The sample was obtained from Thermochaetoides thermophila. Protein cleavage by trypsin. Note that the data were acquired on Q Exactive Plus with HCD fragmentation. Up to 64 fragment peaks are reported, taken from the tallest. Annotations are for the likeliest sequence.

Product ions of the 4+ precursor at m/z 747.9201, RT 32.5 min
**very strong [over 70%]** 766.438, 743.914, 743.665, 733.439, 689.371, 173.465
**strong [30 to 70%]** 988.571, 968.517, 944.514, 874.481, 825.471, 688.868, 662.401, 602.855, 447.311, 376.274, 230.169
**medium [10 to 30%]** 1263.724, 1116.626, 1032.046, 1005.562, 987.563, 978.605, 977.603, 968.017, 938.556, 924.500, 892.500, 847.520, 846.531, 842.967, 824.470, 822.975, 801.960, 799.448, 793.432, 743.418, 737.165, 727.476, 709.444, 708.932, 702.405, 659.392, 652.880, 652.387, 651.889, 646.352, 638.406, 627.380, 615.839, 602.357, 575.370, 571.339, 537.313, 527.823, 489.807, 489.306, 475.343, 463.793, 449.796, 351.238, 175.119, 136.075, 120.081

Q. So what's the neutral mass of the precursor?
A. Neutral mass = 4 × (m/z − 1.00728) = 2987.651 Da.

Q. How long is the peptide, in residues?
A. Residue count: 21.

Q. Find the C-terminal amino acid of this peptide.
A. Arginine, i.e. R.

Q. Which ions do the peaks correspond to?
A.
* 175.119 = y1+
* 646.352 = y5+
* 793.432 = y13++
* 842.967 = y14++
* 924.500 = y15++
* 968.017 = y16++
* 1032.046 = y17++
* 351.238 = b2++
* 463.793 = b4++
* 527.823 = b5++
* 571.339 = b6++
* 702.405 = b8++
* 766.438 = b9++
* 822.975 = b10++
* 743.418 = precursor-H2O++++
* 743.665 = precursor-NH3++++
* 136.075 = immonium Y
* 230.169 = intact tag
* 743.914 = precursor-NH3++++ isotope
* 968.517 = y16++ isotope

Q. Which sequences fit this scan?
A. (tmt)-K(tmt)NPQQSYVQLLNSIRDELQTR, near certain